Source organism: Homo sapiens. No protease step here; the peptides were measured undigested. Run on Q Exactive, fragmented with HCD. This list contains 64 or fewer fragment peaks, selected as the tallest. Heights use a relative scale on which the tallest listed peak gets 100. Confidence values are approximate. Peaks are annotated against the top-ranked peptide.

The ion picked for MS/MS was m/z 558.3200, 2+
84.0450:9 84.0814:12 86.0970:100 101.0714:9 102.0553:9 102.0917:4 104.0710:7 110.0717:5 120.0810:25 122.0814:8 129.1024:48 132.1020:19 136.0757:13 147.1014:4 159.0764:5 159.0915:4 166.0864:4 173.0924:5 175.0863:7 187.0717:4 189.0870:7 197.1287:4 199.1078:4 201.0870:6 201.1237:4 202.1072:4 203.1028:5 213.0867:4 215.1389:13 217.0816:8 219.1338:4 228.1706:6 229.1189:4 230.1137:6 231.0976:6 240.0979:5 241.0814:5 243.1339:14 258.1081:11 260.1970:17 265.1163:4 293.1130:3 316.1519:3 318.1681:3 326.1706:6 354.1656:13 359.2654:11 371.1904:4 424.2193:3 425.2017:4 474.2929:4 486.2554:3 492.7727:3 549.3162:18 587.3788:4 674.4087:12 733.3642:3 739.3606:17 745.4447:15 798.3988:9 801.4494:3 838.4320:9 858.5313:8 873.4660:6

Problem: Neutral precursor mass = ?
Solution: Evaluating 2 × (m/z − 1.00728) gives 1114.625 Da.

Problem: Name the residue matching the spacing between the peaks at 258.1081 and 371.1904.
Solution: Measured gap 113.0823 versus residue mass 113.0841: a match to leucine or isoleucine (L/I).

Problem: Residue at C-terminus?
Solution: L/I = leucine or isoleucine.

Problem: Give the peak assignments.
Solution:
132.1020 y1 +I
260.1970 y2 +K
359.2654 y3 +V
474.2929 y4 +D
587.3788 y5 +L
674.4087 y6 +S
745.4447 y7 +A
858.5313 y8 +I
258.1081 b2 +QE
371.1904 b3 +I
492.7727 b9 2+
240.0979 b2-H2O
241.0814 b2-NH3
354.1656 b3-NH3
424.2193 b4-H2O
425.2017 b4-NH3
739.3606 b7-H2O
838.4320 b8-H2O
101.0714 a1
230.1137 a2
549.3162 parent-H2O 2+
159.0764 int AS
201.1237 int SL
215.1389 int EI-CO
228.1706 int VK
229.1189 int LD
243.1339 int EI
316.1519 int SLD
84.0450 immonium E-H2O
84.0814 immonium K-NH3
86.0970 immonium L/I
102.0553 immonium E

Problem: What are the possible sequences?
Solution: QEIASLDVKI
Posterior probability: 0.99

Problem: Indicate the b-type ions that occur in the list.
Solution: b2, b3 and b9.

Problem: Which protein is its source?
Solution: SWI/SNF-related matrix-associated actin-dependent regulator of chromatin subfamily D member 2 (SMARCD2, Q92925), residues 431 to 440.

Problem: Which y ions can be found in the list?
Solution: y1, y2, y3, y4, y5, y6, y7 and y8.

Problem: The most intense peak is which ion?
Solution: That's immonium L/I at m/z 86.0970, in other words the immonium ion of leucine or isoleucine.